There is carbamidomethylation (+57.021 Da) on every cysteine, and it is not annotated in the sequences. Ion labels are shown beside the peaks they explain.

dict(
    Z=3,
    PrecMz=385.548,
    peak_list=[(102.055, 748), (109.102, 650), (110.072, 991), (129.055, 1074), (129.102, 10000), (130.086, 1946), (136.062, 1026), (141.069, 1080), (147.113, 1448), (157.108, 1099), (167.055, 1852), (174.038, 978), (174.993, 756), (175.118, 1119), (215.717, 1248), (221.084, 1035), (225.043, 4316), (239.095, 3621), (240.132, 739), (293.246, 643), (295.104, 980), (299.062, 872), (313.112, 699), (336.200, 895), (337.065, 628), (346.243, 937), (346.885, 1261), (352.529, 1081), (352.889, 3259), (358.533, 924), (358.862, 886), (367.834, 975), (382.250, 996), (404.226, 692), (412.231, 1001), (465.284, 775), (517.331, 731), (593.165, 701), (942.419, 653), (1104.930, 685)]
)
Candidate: none found
Measured neutral mass: 1153.622 Da

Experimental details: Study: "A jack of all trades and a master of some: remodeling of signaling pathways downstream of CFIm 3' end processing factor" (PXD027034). organism=Homo sapiens. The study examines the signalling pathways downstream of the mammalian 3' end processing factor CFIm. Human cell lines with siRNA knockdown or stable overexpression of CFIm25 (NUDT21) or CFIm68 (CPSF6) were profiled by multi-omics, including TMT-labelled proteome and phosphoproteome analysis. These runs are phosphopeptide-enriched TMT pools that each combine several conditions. Conditions of this sample: material: cultured cells (cell line). Acquisition was done on Q Exactive HF.